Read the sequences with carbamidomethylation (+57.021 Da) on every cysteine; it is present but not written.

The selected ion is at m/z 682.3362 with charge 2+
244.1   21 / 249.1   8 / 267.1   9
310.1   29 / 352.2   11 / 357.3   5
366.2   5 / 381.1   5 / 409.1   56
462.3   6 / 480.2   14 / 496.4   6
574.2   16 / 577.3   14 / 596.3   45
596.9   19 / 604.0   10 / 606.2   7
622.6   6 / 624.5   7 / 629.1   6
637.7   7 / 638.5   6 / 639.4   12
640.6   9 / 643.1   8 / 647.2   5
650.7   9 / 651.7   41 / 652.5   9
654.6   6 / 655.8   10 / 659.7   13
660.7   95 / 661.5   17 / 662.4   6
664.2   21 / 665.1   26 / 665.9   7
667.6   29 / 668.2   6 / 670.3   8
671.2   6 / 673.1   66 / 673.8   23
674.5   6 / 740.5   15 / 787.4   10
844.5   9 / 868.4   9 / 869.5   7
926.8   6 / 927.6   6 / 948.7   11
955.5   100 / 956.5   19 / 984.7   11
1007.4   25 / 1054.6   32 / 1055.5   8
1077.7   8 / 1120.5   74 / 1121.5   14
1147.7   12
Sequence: [+43.0058]-EHVSQYGYIPK, probability 0.90
PTMs: carbamylation on the N-terminus; Calculated monoisotopic mass: 1362.6568 Da; Matched intensity: 50%; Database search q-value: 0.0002; Order taken from the database: P10-K11
Interpreted peaks:
y2	244.1
y3	357.3
y5	577.3
y6	740.5
y7	868.4
y8	955.5
y9	1054.6
y10²⁺	596.3
b2	310.1
b3	409.1
b6	787.4
b7	844.5
b8	1007.4
b9	1120.5
b5-H2O	606.2
a3	381.1
precursor-H2O²⁺	673.1
y8 isotope	956.5
y9 isotope	1055.5
b9 isotope	1121.5

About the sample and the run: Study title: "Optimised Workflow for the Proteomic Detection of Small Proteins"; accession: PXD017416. The sample derives from Bacillus subtilis subsp. subtilis str. 168. Recorded for this sample: strain: 168 trp+; material: cells; extract: Lys-C digest; method: LTQ Orbitrap Elite, CID. Fragmentation was carried out by CID. MS2 resolution: low (0.5 m/z tolerance).